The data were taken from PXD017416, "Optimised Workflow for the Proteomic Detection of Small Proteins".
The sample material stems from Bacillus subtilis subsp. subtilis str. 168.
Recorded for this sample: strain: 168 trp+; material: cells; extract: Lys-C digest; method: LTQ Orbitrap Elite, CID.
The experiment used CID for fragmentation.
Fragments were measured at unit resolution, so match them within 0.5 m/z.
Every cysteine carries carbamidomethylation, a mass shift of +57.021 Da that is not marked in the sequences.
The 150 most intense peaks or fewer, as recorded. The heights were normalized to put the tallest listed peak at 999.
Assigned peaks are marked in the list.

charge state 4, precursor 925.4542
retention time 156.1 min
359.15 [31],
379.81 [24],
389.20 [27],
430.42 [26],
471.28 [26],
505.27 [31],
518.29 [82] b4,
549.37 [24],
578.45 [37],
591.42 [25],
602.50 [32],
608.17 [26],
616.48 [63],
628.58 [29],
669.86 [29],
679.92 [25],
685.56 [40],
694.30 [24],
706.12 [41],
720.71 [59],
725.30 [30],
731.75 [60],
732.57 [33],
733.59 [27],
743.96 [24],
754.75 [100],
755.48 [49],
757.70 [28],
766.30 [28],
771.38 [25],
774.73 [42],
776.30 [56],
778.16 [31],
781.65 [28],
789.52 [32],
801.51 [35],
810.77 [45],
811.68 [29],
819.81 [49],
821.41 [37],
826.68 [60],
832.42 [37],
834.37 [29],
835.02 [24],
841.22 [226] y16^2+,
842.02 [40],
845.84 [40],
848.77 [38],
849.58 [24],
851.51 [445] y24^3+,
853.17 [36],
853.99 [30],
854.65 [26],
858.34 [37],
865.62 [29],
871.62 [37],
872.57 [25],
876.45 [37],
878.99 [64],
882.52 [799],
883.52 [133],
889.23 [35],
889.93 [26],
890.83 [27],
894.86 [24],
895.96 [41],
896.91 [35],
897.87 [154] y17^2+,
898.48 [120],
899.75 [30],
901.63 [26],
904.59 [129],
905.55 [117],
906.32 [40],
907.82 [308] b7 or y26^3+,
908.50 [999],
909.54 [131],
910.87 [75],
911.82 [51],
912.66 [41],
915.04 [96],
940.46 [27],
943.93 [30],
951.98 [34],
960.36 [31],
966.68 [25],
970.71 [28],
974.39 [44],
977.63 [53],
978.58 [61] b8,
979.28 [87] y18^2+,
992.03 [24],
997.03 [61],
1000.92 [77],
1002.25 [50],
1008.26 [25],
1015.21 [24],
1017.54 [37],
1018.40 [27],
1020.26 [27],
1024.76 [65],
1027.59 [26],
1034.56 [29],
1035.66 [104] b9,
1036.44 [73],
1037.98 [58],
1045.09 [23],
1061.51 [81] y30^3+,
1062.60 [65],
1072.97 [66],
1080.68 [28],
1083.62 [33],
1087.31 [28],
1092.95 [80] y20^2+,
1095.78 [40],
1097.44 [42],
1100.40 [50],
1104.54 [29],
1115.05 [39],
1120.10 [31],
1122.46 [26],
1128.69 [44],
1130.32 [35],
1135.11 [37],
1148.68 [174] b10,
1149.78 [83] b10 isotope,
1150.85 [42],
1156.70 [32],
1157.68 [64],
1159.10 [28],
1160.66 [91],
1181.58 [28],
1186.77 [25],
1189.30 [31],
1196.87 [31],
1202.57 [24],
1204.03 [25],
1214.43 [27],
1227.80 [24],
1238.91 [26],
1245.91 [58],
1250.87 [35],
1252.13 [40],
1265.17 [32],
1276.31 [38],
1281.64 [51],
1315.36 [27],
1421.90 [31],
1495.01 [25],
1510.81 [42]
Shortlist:
#1 (+43.01)-FVEVMEEAGLPNGVLNYIPGDGAEIGDFLVEHPK, 35%
#2 something unlisted, 65%
Precursor neutral mass: 3697.788 Da